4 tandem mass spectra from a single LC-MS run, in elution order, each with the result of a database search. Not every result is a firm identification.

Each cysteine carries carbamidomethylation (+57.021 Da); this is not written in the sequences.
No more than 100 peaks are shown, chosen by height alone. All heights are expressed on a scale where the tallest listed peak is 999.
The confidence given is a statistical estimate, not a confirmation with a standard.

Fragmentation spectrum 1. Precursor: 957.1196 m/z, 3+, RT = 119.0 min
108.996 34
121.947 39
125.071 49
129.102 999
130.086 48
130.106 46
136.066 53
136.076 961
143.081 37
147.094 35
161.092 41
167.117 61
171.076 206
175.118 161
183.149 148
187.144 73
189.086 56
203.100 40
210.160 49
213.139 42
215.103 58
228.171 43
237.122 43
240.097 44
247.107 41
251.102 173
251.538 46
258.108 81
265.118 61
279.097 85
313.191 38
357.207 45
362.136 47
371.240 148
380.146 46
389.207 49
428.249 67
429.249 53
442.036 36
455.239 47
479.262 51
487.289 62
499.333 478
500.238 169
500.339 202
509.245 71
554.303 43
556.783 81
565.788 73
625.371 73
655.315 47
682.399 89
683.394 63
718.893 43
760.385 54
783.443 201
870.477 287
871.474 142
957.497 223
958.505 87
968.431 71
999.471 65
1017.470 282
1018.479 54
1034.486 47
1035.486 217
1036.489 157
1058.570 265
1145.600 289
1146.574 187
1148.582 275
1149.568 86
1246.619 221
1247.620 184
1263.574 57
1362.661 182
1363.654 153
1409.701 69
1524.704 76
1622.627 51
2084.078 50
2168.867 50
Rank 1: KVTGTEGSSSTLVDYTSTSSTGGS[Phospho]PVRK
Match confidence: 99%
Fragment ions: y4 (499.333) | b2 (228.171) | b5 (487.289) | b8 (760.385) | b11 (1035.486) | b12 (1148.582) | b14 (1362.661) | y1-H2O (129.102) | y1-NH3 (130.086) | y6-H3PO4 (625.371) | y6-H3PO4 2+ (313.191) | y7-H3PO4 (682.399) | y8-H3PO4 (783.443) | y9-H3PO4 (870.477) | y10-H3PO4 2+ (479.262) | y11-H3PO4 (1058.570) | y12-H3PO4 (1145.600) | y13-H3PO4 (1246.619) | y14-H3PO4 (1409.701) | y15-H3PO4 (1524.704) | b2-H2O (210.160) | b11-H2O (1017.470) | b11-H2O 2+ (509.245) | b12-H2O 2+ (565.788) | internal-ST-CO (161.092) | internal-ST-H2O (171.076) | internal-ST (189.086) | internal-VD (215.103) | internal-YT-CO (237.122) | internal-YT-H2O (247.107) | internal-DY-CO (251.102) | internal-YT (265.118) | internal-DY (279.097) | internal-DYT-H2O (362.136) | internal-DYT (380.146) | imm. Y (136.076) | y1-H2O M+1 (130.106) | y4 M+1 (500.339) | y9-H3PO4 M+1 (871.474) | b11-H2O M+1 (1018.479) | b11 M+1 (1036.489) | y13-H3PO4 M+1 (1247.620) | b14 M+1 (1363.654)

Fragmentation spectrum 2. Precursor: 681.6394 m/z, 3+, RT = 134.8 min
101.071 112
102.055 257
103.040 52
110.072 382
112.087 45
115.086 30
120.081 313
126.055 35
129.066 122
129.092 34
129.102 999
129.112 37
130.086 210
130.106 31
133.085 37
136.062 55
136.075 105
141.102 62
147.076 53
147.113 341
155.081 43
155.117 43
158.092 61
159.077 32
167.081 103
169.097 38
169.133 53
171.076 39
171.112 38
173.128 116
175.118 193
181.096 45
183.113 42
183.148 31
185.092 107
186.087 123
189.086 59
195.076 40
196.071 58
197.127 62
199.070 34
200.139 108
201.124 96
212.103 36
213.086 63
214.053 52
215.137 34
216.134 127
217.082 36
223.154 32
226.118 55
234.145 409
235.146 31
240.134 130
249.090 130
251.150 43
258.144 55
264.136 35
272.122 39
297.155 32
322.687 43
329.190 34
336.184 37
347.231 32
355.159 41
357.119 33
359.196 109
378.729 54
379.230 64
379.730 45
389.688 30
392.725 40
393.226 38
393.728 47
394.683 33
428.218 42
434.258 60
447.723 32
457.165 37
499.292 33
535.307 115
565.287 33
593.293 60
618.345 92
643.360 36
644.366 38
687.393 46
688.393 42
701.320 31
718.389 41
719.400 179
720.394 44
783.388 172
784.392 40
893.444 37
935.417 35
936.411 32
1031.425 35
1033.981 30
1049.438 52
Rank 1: KETSFGSS[Phospho]ENITM[Oxidation]TSLSK
Match confidence: 50%
Close rivals: KETSFGS[Phospho]SENITM[Oxidation]TSLSK, probability 45%
The doubt is over which residue is modified.
Fragment ions, taking the likeliest candidate: y1 (147.113) | y2 (234.145) | y3 (347.231) | y4 (434.258) | y5 (535.307) | y7 (783.388) | b2 (258.144) | b3 (359.196) | b5 (593.293) | b5 2+ (297.155) | y1-H2O (129.102) | y1-NH3 (130.086) | y2-H2O (216.134) | y6-CH4SO (618.345) | b2-H2O (240.134) | b4-H2O (428.218) | b9-H3PO4 (935.417) | b10-H3PO4 (1049.438) | imm. E (102.055) | imm. F (120.081) | y1-H2O M+1 (130.106) | y2 M+1 (235.146) | y7 M+1 (784.392)

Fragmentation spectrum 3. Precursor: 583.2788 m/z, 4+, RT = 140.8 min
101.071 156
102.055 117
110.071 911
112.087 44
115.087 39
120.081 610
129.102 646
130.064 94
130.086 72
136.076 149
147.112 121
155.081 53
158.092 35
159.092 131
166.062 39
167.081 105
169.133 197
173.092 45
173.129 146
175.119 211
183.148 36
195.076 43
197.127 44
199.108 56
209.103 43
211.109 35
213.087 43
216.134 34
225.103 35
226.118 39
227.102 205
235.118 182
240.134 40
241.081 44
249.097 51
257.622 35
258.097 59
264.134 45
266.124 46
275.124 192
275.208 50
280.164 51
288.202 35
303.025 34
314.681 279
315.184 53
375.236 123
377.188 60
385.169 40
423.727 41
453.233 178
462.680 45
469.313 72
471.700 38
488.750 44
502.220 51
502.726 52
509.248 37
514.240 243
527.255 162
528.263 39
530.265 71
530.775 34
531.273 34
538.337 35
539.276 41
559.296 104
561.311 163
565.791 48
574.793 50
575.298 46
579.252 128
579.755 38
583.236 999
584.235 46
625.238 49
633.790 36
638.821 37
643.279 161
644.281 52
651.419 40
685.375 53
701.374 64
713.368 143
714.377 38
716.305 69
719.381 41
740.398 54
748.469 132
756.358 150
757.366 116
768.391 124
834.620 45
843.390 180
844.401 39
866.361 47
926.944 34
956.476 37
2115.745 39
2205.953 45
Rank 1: RVS[Phospho]SDLQHATAQLSLEHRDS
Match confidence: 60%
Close rivals: RVSS[Phospho]DLQHATAQLSLEHRDS, probability 35%
The doubt is over which residue is modified.
Fragment ions, taking the likeliest candidate: y4 (514.240) | y4 2+ (257.622) | y5 (643.279) | y6 (756.358) | y7 (843.390) | y8 (956.476) | b5 (625.238) | b7 (866.361) | b8 2+ (502.220) | b2-NH3 2+ (120.081) | b5-H3PO4 (527.255) | b5-H3PO4 2+ (264.134) | b7-H3PO4 (768.391) | b8-H3PO4 2+ (453.233) | b9-H3PO4 2+ (488.750) | b10-H3PO4 2+ (539.276) | b10-H2O 2+ (579.252) | b11-H3PO4 2+ (574.793) | b12-H3PO4 2+ (638.821) | imm. Q (101.071) | imm. E (102.055) | imm. H (110.071) | imm. R-NH3 (112.087) | b8 2+ M+1 (502.726) | b5-H3PO4 M+1 (528.263) | b11-H3PO4 2+ M+1 (575.298) | b10-H2O 2+ M+1 (579.755) | y5 M+1 (644.281) | y6 M+1 (757.366) | y7 M+1 (844.401)

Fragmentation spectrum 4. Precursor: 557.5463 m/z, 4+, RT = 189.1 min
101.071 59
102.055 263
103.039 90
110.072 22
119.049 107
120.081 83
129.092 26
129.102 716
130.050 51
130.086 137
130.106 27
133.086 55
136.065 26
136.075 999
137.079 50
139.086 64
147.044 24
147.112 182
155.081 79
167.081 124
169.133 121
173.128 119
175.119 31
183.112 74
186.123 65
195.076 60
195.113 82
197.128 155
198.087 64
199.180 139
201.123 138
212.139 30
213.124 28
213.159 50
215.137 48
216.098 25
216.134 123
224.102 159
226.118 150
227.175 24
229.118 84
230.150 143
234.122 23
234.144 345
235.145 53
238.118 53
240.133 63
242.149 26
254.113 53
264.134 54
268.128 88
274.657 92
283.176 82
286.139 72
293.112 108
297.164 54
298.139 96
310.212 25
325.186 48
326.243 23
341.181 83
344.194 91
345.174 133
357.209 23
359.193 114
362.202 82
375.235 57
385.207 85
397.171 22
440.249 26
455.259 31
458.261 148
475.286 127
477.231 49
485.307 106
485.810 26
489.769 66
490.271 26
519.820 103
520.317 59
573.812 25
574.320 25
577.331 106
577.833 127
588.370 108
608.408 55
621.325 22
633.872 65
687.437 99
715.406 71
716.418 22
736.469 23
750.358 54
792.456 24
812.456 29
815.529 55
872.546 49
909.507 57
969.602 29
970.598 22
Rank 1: TKEVYELLDS[Phospho]PGKVLLQSK
Match confidence: 99%
Fragment ions: y1 (147.112) | y2 (234.144) | y3 (362.202) | y4 (475.286) | y5 (588.370) | y6 (687.437) | y7 (815.529) | y8 (872.546) | y9 (969.602) | y9 2+ (485.307) | b2 (230.150) | b3 (359.193) | b4 (458.261) | b5 (621.325) | b6 (750.358) | y1-H2O (129.102) | y1-NH3 (130.086) | y2-H2O (216.134) | y3-H2O (344.194) | y3-NH3 (345.174) | y10-H3PO4 2+ (519.820) | y11-H3PO4 2+ (577.331) | y12-H3PO4 2+ (633.872) | b2-H2O (212.139) | b2-NH3 (213.124) | b3-H2O (341.181) | b4-H2O (440.249) | internal-PG (155.081) | internal-GK (186.123) | internal-QS-H2O (198.087) | internal-LL-CO (199.180) | internal-EV-CO (201.123) | internal-VL (213.159) | internal-QS (216.098) | internal-LL (227.175) | internal-EV (229.118) | internal-LQ (242.149) | internal-PGK (283.176) | internal-YE (293.112) | internal-VLL (326.243) | internal-KEV (357.209) | internal-PGKVLL (608.408) | imm. Q (101.071) | imm. E (102.055) | imm. Y (136.075) | y1-H2O M+1 (130.106) | imm. Y M+1 (137.079) | y2 M+1 (235.145) | y9 2+ M+1 (485.810) | y10-H3PO4 2+ M+1 (520.317) | y11-H3PO4 2+ M+1 (577.833) | y9 M+1 (970.598)

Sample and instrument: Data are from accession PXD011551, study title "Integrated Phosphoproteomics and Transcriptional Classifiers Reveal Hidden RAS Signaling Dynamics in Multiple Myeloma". The sample was taken from Homo sapiens. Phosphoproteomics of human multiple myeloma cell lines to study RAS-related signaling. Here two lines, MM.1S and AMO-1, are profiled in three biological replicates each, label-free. Conditions of this sample: health: multiple myeloma; strain: MM.1S; extract: phosphopeptide enrichment (Fe3+-IMAC). Enzyme used for proteolysis: trypsin. Fragmentation was carried out by HCD, with Q Exactive Plus as the instrument.